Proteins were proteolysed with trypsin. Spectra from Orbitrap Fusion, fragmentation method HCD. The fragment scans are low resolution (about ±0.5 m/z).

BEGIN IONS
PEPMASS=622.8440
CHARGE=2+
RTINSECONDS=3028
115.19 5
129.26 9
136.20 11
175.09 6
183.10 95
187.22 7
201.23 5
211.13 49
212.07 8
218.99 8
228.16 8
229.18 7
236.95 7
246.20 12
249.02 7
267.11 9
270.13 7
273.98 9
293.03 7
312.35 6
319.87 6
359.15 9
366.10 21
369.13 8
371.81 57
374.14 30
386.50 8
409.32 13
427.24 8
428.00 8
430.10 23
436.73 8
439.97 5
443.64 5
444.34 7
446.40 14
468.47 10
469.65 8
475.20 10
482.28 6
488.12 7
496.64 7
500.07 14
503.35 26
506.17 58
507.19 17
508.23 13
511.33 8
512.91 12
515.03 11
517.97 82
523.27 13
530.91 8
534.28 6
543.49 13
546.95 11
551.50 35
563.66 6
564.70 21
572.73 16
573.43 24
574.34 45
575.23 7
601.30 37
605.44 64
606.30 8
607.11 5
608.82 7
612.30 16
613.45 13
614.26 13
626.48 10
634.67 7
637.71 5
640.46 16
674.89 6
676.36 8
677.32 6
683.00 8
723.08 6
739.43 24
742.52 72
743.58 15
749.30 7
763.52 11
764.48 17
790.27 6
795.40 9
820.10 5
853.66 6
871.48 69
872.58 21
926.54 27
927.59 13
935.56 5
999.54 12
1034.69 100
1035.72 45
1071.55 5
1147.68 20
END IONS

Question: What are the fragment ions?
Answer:
y8 1034.69
a2 183.10
y8 2+ 517.97
y6 742.52
y7 871.48
y5 605.44
y4 506.17
y6 2+ 371.81
b2 211.13
y8 13C 1035.72
y9 2+ 574.34
b3 374.14
b4 503.35
b6 739.43
y7 13C 872.58
y9 1147.68
y4 13C 507.19
b5 640.46
y6 13C 743.58
y2 246.20
b8 999.54
imm(Y) 136.20
a4 475.20
y3 359.15
y5 13C 606.30
y2-H2O 228.16
y7-H2O 853.66
y1 175.09

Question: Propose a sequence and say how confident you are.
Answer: PLYEHVFLAR (confident)

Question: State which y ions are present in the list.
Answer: y1, y2, y3, y4, y5, y6, y7, y8 and y9.

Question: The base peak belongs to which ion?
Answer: At m/z 1034.69: y8, corresponding to the last 8 residues (YEHVFLAR), charge 1+.

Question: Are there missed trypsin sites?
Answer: Zero.